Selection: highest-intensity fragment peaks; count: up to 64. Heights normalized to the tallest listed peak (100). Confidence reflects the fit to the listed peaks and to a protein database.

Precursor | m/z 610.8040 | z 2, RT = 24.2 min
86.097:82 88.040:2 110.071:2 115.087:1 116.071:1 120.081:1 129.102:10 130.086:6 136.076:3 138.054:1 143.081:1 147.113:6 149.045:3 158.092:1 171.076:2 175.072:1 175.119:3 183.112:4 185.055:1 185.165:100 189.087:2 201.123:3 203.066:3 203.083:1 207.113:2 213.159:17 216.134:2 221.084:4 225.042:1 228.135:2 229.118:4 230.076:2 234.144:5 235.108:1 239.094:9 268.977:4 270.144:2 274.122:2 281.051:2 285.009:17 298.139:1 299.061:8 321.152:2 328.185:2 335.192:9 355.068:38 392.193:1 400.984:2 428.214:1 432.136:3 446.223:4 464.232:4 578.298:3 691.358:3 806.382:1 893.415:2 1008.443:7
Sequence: VLDSDNIETSK
Confidence: 0.99
Modifications: none; Formula: C50H85N13O22; Explained intensity: 70%; Bond coverage: 8 of 10; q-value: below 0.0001; From protein: Arginine--tRNA ligase (argS, A0A0B6AMU3); Position in protein: 518-528; Measured neutral mass: 1219.593 Da
Fragment ions: 147.113 is y1+, 234.144 is y2+, 335.192 is y3+, 464.232 is y4+, 691.358 is y6+, 806.382 is y7+, 893.415 is y8+, 1008.443 is y9+, 213.159 is b2+, 328.185 is b3+, 129.102 is y1-H2O+, 130.086 is y1-NH3+, 216.134 is y2-H2O+, 446.223 is y4-H2O+, 185.165 is a2+, 171.076 is internal TS-H2O, 175.072 is internal DS-CO, 185.055 is internal DS-H2O, 189.087 is internal TS, 201.123 is internal LD-CO, 203.066 is internal DS, 228.135 is internal NI, 229.118 is internal LD, 230.076 is internal DN, 432.136 is internal DSDN, 86.097 is imm L/I, 88.040 is imm D

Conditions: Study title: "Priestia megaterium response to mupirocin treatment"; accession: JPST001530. The specimen is from Priestia megaterium NBRC 15308 = ATCC 14581. Experimental condition: strain: NBRC 15308 (ATCC 14581). The protease here was trypsin. MS instrument: Q Exactive.